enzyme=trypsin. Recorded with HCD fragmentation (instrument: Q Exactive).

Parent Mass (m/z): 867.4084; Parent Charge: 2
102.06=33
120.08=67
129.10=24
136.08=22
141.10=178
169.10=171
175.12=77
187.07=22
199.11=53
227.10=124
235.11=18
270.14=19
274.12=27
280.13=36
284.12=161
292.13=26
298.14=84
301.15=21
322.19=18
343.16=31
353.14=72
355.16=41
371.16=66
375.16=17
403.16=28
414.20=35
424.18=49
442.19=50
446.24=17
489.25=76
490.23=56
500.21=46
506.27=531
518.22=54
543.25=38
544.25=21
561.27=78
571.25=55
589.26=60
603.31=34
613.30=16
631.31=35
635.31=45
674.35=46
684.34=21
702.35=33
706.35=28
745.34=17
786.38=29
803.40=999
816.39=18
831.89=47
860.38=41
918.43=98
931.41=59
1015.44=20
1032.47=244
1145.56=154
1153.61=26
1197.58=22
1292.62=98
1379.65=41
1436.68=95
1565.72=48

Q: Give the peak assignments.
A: 175.12 [y1], 322.19 [y2], 506.27 [y4], 635.31 [y5], 706.35 [y6], 803.40 [y7], 918.43 [y8], 1032.47 [y9], 1145.56 [y10], 1292.62 [y11], 1379.65 [y12], 1436.68 [y13], 1565.72 [y14], 831.89 [y15(2+)], 169.10 [b2], 298.14 [b3], 355.16 [b4], 442.19 [b5], 589.26 [b6], 702.35 [b7], 816.39 [b8], 931.41 [b9], 489.25 [y4-NH3], 786.38 [y7-NH3], 1015.44 [y9-NH3], 280.13 [b3-H2O], 424.18 [b5-H2O], 571.25 [b6-H2O], 684.34 [b7-H2O], 141.10 [a2], 270.14 [a3], 414.20 [a5], 561.27 [a6], 674.35 [a7], 187.07 [EG internal], 199.11 [PE-CO internal], 227.10 [PE internal], 235.11 [SF internal], 274.12 [GSF-H2O internal], 284.12 [PEG internal], 292.13 [GSF internal], 343.16 [IND internal], 371.16 [PEGS internal], 490.23 [FIND internal], 518.22 [PEGSF internal], 631.31 [PEGSFI internal], 102.06 [imm. E], 120.08 [imm. F]

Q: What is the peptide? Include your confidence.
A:
#1 APEGSFINDPAEPSFR 0.99

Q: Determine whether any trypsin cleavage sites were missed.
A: None present.